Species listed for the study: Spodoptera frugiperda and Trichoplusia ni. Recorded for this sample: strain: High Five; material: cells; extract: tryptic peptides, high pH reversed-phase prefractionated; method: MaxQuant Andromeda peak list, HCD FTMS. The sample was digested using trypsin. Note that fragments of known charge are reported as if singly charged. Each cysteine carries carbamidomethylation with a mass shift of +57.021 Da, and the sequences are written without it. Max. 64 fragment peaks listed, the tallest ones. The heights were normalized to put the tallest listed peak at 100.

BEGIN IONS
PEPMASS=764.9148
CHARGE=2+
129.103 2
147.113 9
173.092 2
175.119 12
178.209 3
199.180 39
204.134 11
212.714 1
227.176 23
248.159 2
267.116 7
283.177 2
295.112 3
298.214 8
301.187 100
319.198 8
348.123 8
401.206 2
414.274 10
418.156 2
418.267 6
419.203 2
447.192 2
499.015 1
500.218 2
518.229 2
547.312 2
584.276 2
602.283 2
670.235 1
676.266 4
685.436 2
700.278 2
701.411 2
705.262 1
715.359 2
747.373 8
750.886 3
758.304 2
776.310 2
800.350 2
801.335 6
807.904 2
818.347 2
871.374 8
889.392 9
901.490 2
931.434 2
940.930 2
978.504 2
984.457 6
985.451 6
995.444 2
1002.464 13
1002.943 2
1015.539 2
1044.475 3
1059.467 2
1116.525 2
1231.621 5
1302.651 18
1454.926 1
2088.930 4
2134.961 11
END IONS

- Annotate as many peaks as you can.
  147.11	y1
204.13	y2
301.19	y3
414.27	y4
685.44	y7
901.49	y9
1015.54	y10
1231.62	y12
1302.65	y13
227.18	b2
298.21	b3
715.36	b7
931.43	b9
1002.46	b10
129.10	y1-H2O
283.18	y3-H2O
984.46	b10-H2O
985.45	b10-NH3
199.18	a2
173.09	internal AT
401.21	internal IATD
418.16	internal TDNS

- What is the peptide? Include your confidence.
  IIATDNSESALIPGK
Reliability: 99%

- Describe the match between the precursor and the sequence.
  Taking 764.9145 as the calculated m/z, the error equals +0.4 ppm.

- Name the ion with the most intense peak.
  The ion y3 gives the peak at m/z 301.187; it corresponds to the last 3 residues (PGK), charge 1+.

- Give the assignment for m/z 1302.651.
  m/z 1302.651 corresponds to y13, i.e. the last 13 residues (ATDNSESALIPGK), charge 1+.

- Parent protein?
  DE-cadherin isoform X1 (LOC118278161, A0A9R0F0N8, Spodoptera frugiperda), residues 477 to 491 (shared; other genes: 2).